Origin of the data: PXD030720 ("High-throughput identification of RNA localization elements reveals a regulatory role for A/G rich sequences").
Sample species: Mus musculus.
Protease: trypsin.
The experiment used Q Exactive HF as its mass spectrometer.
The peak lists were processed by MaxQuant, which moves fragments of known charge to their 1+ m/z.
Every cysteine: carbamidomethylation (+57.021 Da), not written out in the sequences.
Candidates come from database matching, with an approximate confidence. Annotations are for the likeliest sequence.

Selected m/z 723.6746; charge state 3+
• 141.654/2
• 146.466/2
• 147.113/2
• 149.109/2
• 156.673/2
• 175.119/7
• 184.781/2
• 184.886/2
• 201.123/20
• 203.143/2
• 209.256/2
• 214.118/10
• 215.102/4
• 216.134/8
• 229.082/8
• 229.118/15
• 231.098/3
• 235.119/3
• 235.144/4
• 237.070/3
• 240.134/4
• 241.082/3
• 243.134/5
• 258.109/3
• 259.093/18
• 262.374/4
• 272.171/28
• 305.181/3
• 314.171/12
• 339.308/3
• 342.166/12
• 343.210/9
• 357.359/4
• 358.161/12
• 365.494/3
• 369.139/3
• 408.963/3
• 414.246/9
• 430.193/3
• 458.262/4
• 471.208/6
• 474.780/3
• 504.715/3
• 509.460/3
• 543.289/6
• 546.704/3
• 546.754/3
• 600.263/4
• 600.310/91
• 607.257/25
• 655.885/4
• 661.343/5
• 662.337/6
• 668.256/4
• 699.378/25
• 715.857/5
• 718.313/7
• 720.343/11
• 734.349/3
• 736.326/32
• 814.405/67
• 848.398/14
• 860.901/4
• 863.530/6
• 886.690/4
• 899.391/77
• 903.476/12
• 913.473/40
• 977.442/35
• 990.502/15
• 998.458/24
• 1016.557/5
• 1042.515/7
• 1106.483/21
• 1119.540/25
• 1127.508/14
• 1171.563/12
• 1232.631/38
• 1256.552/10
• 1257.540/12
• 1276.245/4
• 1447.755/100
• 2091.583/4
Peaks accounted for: y1 (175.119), internal-SL (201.123), internal-VD (215.102), internal-VE (229.118), internal-EE-CO (231.098), b2 (235.119), internal-AAP (240.134), internal-EE-H2O (241.082), internal-GEA (258.109), internal-EE (259.093), y2 (272.171), internal-VDV (314.171), y3 (343.210), internal-VEE (358.161), y4 (414.246), y5 (543.289), y6 (600.310), y7 (699.378), b7-H2O (718.313), b7 (736.326), y8 (814.405), b8 (899.391), y9 (913.473), b9 (998.458), y10 (1042.515), b10 (1127.508), y11 (1171.563), b11 (1256.552)
Assignment: HPDADSLYVEEVDVGEAAPR [99%]
Elemental formula: C93H141N25O35
Calculated monoisotopic mass: 2168.0022 Da
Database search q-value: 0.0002
Species: Mus musculus